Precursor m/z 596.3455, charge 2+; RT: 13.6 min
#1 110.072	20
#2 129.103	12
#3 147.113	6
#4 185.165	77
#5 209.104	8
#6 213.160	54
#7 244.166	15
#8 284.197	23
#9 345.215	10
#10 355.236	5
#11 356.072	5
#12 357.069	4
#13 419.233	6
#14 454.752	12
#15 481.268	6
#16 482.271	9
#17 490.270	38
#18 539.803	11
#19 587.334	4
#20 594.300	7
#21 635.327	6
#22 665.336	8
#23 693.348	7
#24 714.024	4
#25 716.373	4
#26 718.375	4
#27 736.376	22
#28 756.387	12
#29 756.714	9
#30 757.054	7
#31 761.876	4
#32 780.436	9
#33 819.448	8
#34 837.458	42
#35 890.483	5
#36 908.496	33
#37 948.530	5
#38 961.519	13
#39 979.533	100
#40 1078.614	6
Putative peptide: IVAAGGQIHTPK
Certainty: secure, 99%
Runners-up: none in contention
Modified residues: none
Monoisotopic mass: 1190.6772 Da
Precursor error: -0.6 ppm
Matched intensity: 81%
Backbone bonds with an ion: 9 of 11
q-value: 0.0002
Taxon: Vibrio cholerae
Order not shown by the fragments: G6-I8
Fragment assignments: y1 147.113, y2 244.166, y3 345.215, y4 482.271, y7 780.436, y8 837.458, y8++ 419.233, y9 908.496, y9++ 454.752, y10 979.533, y10++ 490.270, y11++ 539.803, b2 213.160, b3 284.197, b4 355.236, b10 948.530, y1-H2O 129.103, y8-H2O 819.448, y9-H2O 890.483, y10-H2O 961.519, y10-H2O++ 481.268, a2 185.165, imm H 110.072

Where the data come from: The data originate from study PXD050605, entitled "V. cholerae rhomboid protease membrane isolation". This one is from Vibrio cholerae O1 biovar El Tor str. N16961. Recorded for this sample: strain: N16961; material: membrane fraction; fraction: gel band 10. For digestion, trypsin was used. Note that the instrument was Orbitrap Fusion Lumos.